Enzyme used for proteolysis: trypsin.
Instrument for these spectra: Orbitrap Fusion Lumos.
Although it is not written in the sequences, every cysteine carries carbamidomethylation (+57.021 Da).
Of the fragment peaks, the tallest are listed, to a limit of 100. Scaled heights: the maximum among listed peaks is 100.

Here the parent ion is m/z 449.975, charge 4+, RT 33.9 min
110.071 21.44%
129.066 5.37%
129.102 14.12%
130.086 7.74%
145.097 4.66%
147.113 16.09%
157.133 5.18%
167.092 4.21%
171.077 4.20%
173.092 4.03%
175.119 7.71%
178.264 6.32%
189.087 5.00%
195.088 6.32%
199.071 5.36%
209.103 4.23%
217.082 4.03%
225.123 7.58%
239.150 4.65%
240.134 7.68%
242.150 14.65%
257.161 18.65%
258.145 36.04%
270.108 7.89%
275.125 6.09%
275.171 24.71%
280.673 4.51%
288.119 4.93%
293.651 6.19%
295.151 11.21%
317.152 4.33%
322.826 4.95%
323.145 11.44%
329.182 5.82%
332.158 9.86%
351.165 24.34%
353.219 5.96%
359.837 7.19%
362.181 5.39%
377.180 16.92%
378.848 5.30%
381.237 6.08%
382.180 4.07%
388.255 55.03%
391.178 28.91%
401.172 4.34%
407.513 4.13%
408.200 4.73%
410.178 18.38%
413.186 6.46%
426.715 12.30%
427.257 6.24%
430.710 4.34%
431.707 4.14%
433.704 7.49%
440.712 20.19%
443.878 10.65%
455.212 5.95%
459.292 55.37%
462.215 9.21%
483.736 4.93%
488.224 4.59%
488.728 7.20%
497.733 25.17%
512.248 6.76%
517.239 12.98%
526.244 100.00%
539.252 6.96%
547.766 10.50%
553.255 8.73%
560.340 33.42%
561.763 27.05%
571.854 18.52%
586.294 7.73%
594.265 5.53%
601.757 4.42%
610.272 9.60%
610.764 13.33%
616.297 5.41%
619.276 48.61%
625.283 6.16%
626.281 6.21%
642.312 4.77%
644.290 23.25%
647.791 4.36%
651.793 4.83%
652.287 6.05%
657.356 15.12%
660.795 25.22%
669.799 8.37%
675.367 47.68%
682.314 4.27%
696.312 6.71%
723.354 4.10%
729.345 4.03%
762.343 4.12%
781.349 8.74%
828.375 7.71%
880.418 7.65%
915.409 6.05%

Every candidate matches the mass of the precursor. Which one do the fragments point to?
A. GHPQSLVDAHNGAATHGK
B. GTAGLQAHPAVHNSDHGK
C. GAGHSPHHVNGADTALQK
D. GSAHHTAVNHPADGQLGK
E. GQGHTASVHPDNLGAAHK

Choice C, GAGHSPHHVNGADTALQK. Per candidate, the matched b and y ions number 2 for A, 1 for B, 23 for C, 1 for D and 1 for E.

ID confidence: confident, 99%
What each peak is: y1 +K at 147.11, y2 +Q at 275.17, y3 +L at 388.26, y4 +A at 459.29, y5 +T at 560.34, y5^2 at 280.67, y6 +D at 675.37, b2 +GA at 129.07, b4 +GH at 323.15, b5 +S at 410.18, b7 +PH at 644.29, b8 +H at 781.35, b8^2 at 391.18, b9 +V at 880.42, b9^2 at 440.71, b10^2 +N at 497.73, b10^3 at 332.16, b11^2 +G at 526.24, b11^3 at 351.17, b12^2 +A at 561.76, b13^2 +D at 619.28, b13^3 at 413.19, b14^2 +T at 669.80, y1-H2O at 129.10, y1-NH3 at 130.09, y2-H2O at 257.16, y2-NH3 at 258.15, y6-H2O at 657.36, y6-H2O^2 at 329.18, b7-H2O at 626.28, b9-H2O^2 at 431.71, b10-H2O^2 at 488.73, b11-H2O^2 at 517.24, b12-NH3^2 at 553.26, b13-H2O^2 at 610.27, b13-NH3^2 at 610.76, b14-H2O^2 at 660.80, b15-H2O^2 at 696.31, a4 at 295.15, a7 at 616.30, internal TA-CO at 145.10, internal GH-CO at 167.09, internal TA at 173.09, internal DT-CO at 189.09, internal GH at 195.09, internal DT-H2O at 199.07, internal DT at 217.08, internal LQ at 242.15, internal ADT-H2O at 270.11, internal HH at 275.13, internal ADT at 288.12, internal HVNG at 408.20, internal PHHVNG at 642.31, imm. H at 110.07